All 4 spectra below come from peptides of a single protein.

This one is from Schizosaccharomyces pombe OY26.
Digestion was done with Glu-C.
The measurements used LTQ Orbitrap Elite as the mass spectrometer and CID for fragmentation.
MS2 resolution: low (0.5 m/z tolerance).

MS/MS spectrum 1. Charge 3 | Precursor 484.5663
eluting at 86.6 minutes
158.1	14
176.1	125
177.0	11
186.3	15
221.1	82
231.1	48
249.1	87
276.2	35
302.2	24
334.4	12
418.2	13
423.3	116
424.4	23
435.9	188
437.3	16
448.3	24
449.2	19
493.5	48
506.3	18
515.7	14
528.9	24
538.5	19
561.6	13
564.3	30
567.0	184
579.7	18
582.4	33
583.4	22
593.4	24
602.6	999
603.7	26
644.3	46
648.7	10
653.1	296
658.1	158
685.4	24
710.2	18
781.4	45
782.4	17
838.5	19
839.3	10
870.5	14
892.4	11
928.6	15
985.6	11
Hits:
- FTAFDGKFDFKE (confidence 99%)
Peak annotations:
158.1	14 (n/a)
176.1	125 (n/a)
177.0	11 (n/a)
186.3	15 (n/a)
221.1	82 (a2)
231.1	48 (b2-H2O)
249.1	87 (b2)
276.2	35 (y2)
302.2	24 (b3-H2O)
334.4	12 (n/a)
418.2	13 (n/a)
423.3	116 (y3)
424.4	23 (y3 13C)
435.9	188 (n/a)
437.3	16 (n/a)
448.3	24 (n/a)
449.2	19 (n/a)
493.5	48 (y8++)
506.3	18 (n/a)
515.7	14 (n/a)
528.9	24 (n/a)
538.5	19 (n/a)
561.6	13 (n/a)
564.3	30 (b5-H2O)
567.0	184 (y9++)
579.7	18 (n/a)
582.4	33 (b5)
583.4	22 (n/a)
593.4	24 (y10-H2O++)
602.6	999 (y10++)
603.7	26 (n/a)
644.3	46 (n/a)
648.7	10 (n/a)
653.1	296 (y11++ or b11++)
658.1	158 (n/a)
685.4	24 (y5)
710.2	18 (n/a)
781.4	45 (n/a)
782.4	17 (n/a)
838.5	19 (n/a)
839.3	10 (n/a)
870.5	14 (n/a)
892.4	11 (n/a)
928.6	15 (n/a)
985.6	11 (y8)

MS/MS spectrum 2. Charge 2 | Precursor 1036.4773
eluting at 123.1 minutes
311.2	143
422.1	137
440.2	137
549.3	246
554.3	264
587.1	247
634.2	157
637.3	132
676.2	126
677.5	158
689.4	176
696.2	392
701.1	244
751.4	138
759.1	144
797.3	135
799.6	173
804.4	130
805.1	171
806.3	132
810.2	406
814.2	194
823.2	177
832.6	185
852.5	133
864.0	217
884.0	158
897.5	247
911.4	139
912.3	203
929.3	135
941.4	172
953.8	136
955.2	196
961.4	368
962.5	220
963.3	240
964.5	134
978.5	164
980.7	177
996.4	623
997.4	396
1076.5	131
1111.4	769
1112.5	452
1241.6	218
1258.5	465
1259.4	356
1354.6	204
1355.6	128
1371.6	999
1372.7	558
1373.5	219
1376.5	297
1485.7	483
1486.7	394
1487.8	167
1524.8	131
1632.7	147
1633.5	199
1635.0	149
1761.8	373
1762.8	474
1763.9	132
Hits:
- FC(cam)KLFNSVDFLNFEYE (confidence 99%)
Peak annotations:
311.2	143 (y2)
422.1	137 (y3-H2O)
440.2	137 (y3)
549.3	246 (b4)
554.3	264 (n/a)
587.1	247 (y4)
634.2	157 (n/a)
637.3	132 (n/a)
676.2	126 (n/a)
677.5	158 (n/a)
689.4	176 (n/a)
696.2	392 (b5)
701.1	244 (y5)
751.4	138 (n/a)
759.1	144 (n/a)
797.3	135 (y6-NH3)
799.6	173 (n/a)
804.4	130 (n/a)
805.1	171 (n/a)
806.3	132 (n/a)
810.2	406 (b6)
814.2	194 (y6)
823.2	177 (n/a)
832.6	185 (n/a)
852.5	133 (n/a)
864.0	217 (n/a)
884.0	158 (n/a)
897.5	247 (b7)
911.4	139 (n/a)
912.3	203 (n/a)
929.3	135 (n/a)
941.4	172 (n/a)
953.8	136 (n/a)
955.2	196 (n/a)
961.4	368 (y7)
962.5	220 (y7 13C)
963.3	240 (n/a)
964.5	134 (n/a)
978.5	164 (b8-H2O)
980.7	177 (n/a)
996.4	623 (b8)
997.4	396 (b8 13C)
1076.5	131 (y8)
1111.4	769 (b9)
1112.5	452 (b9 13C)
1241.6	218 (b10-NH3)
1258.5	465 (b10)
1259.4	356 (b10 13C)
1354.6	204 (b11-NH3)
1355.6	128 (b11-NH3 13C)
1371.6	999 (b11)
1372.7	558 (b11 13C)
1373.5	219 (n/a)
1376.5	297 (y11)
1485.7	483 (b12)
1486.7	394 (b12 13C)
1487.8	167 (n/a)
1524.8	131 (n/a)
1632.7	147 (b13)
1633.5	199 (n/a)
1635.0	149 (n/a)
1761.8	373 (b14)
1762.8	474 (b14 13C)
1763.9	132 (n/a)

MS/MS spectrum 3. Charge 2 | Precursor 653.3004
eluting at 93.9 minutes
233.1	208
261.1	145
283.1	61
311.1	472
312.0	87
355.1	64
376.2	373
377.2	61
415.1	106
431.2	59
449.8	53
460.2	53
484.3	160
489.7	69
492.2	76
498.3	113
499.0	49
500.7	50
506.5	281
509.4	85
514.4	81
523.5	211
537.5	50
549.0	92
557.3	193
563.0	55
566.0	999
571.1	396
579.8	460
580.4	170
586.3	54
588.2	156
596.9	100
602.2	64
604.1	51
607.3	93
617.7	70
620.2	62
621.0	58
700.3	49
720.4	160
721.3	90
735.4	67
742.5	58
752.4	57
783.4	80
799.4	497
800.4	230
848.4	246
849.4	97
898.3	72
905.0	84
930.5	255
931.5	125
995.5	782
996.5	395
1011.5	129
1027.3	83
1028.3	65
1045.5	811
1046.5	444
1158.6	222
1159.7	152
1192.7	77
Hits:
- LFDMGRQFYE (confidence 99%)
Peak annotations:
233.1	208 (a2)
261.1	145 (b2)
283.1	61 (n/a)
311.1	472 (y2)
312.0	87 (n/a)
355.1	64 (n/a)
376.2	373 (b3)
377.2	61 (b3 13C)
415.1	106 (n/a)
431.2	59 (n/a)
449.8	53 (n/a)
460.2	53 (n/a)
484.3	160 (n/a)
489.7	69 (n/a)
492.2	76 (n/a)
498.3	113 (b8++)
499.0	49 (n/a)
500.7	50 (n/a)
506.5	281 (n/a)
509.4	85 (n/a)
514.4	81 (y8-H2O++)
523.5	211 (y8++)
537.5	50 (n/a)
549.0	92 (n/a)
557.3	193 (n/a)
563.0	55 (n/a)
566.0	999 (n/a)
571.1	396 (n/a)
579.8	460 (b9++)
580.4	170 (n/a)
586.3	54 (y4)
588.2	156 (n/a)
596.9	100 (y9++)
602.2	64 (n/a)
604.1	51 (n/a)
607.3	93 (n/a)
617.7	70 (n/a)
620.2	62 (n/a)
621.0	58 (n/a)
700.3	49 (n/a)
720.4	160 (b6)
721.3	90 (b6 13C)
735.4	67 (n/a)
742.5	58 (n/a)
752.4	57 (n/a)
783.4	80 (n/a)
799.4	497 (y6)
800.4	230 (y6 13C)
848.4	246 (b7)
849.4	97 (b7 13C)
898.3	72 (n/a)
905.0	84 (n/a)
930.5	255 (y7)
931.5	125 (y7 13C)
995.5	782 (b8)
996.5	395 (b8 13C)
1011.5	129 (n/a)
1027.3	83 (n/a)
1028.3	65 (n/a)
1045.5	811 (y8)
1046.5	444 (y8 13C)
1158.6	222 (b9)
1159.7	152 (b9 13C)
1192.7	77 (y9)

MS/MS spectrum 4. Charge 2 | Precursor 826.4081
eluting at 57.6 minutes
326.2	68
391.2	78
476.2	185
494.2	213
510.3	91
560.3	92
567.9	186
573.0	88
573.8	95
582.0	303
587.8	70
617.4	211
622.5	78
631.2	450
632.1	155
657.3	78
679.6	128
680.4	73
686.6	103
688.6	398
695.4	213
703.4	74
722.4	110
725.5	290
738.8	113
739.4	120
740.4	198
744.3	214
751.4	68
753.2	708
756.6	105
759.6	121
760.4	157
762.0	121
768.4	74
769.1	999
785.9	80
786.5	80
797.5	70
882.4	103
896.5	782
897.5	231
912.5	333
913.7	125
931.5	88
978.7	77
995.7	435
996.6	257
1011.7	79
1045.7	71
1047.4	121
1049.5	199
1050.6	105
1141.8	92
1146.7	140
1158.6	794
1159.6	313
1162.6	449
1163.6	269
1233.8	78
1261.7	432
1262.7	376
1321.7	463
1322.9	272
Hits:
- DSKYYVRHLVNEE (confidence 99%)
Peak annotations:
326.2	68 (n/a)
391.2	78 (y3)
476.2	185 (b4-H2O)
494.2	213 (b4)
510.3	91 (n/a)
560.3	92 (n/a)
567.9	186 (n/a)
573.0	88 (n/a)
573.8	95 (n/a)
582.0	303 (b9++)
587.8	70 (n/a)
617.4	211 (n/a)
622.5	78 (n/a)
631.2	450 (n/a)
632.1	155 (n/a)
657.3	78 (b5)
679.6	128 (n/a)
680.4	73 (n/a)
686.6	103 (n/a)
688.6	398 (b11++)
695.4	213 (n/a)
703.4	74 (n/a)
722.4	110 (y6-H2O)
725.5	290 (y11++)
738.8	113 (n/a)
739.4	120 (b6-NH3)
740.4	198 (y6)
744.3	214 (n/a)
751.4	68 (n/a)
753.2	708 (b12++)
756.6	105 (n/a)
759.6	121 (n/a)
760.4	157 (n/a)
762.0	121 (n/a)
768.4	74 (n/a)
769.1	999 (y12++)
785.9	80 (n/a)
786.5	80 (n/a)
797.5	70 (n/a)
882.4	103 (n/a)
896.5	782 (y7)
897.5	231 (y7 13C)
912.5	333 (b7)
913.7	125 (b7 13C)
931.5	88 (n/a)
978.7	77 (n/a)
995.7	435 (y8)
996.6	257 (y8 13C)
1011.7	79 (n/a)
1045.7	71 (n/a)
1047.4	121 (n/a)
1049.5	199 (b8)
1050.6	105 (b8 13C)
1141.8	92 (n/a)
1146.7	140 (n/a)
1158.6	794 (y9)
1159.6	313 (y9 13C)
1162.6	449 (b9)
1163.6	269 (b9 13C)
1233.8	78 (a10)
1261.7	432 (b10)
1262.7	376 (b10 13C)
1321.7	463 (y10)
1322.9	272 (y10 13C)

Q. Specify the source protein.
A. Acid phosphatase (pho1, P08091).

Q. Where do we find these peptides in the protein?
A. FTAFDGKFDFKE (23-34), LFDMGRQFYE (135-144), FCKLFNSVDFLNFEYE (268-283), DSKYYVRHLVNEE (385-397).

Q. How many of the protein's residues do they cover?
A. Residues covered: 51; residues in the protein: 453; coverage: 11%.